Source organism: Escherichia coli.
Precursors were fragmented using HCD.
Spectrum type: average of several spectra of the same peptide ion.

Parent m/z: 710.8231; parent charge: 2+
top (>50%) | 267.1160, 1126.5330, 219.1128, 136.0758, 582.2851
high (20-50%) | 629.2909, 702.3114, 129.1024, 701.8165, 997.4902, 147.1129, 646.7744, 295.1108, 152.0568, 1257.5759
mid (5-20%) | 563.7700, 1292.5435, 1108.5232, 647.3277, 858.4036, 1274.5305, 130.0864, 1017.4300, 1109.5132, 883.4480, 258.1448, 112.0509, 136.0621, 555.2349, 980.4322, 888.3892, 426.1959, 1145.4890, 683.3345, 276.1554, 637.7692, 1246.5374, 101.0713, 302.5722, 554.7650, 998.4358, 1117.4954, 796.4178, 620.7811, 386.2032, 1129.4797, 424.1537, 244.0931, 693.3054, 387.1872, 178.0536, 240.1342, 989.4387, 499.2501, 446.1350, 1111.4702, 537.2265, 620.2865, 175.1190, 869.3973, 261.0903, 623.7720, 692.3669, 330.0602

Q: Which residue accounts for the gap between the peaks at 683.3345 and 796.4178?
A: The spacing comes out at 113.0833. That corresponds to leucine or isoleucine (L/I), residue mass 113.0841.

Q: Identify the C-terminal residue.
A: It is lysine (K).

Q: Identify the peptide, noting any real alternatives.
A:
* YMENSLKEQEK with a sodium ion in place of a proton (+21.982 Da) (unlocalised) (confident, 99%)

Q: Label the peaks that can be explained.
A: a2 at 267.12, y9 at 1126.53, immonium Y at 136.08, y10 2+ at 629.29, precursor-NH3 2+ at 702.31, y1-H2O at 129.10, precursor-H2O 2+ at 701.82, y8 at 997.49, y1 at 147.11, b2 at 295.11, y10 at 1257.58, y9 2+ at 563.77, y9-H2O at 1108.52, b10 at 1274.53, y1-NH3 at 130.09, b8 at 1017.43, y9-NH3 at 1109.51, y7 at 883.45, y2-H2O at 258.14, y4 at 555.23, b9 at 1145.49, y5 at 683.33, y2 at 276.16, b10 2+ at 637.77, a10 at 1246.54, immonium Q at 101.07, y9-H2O 2+ at 554.77, a9 at 1117.50, y6 at 796.42, y10-NH3 2+ at 620.78, y3-H2O at 386.20, b3 at 424.15, int(EN) at 244.09, y3-NH3 at 387.19, a8 at 989.44, y8 2+ at 499.25, y4-H2O at 537.23, y10-H2O 2+ at 620.29, int(ME) at 261.09

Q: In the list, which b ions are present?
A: b2, b3, b8, b9 and b10.

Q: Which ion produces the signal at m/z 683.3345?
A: The peak at m/z 683.3345 belongs to y5, i.e. the last 5 residues (KEQEK), charge 1+.

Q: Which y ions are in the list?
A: y1, y2, y4, y5, y6, y7, y8, y9 and y10.

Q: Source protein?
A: FKBP-type peptidyl-prolyl cis-trans isomerase FkpA (fkpA, P45523), residues 59 to 69.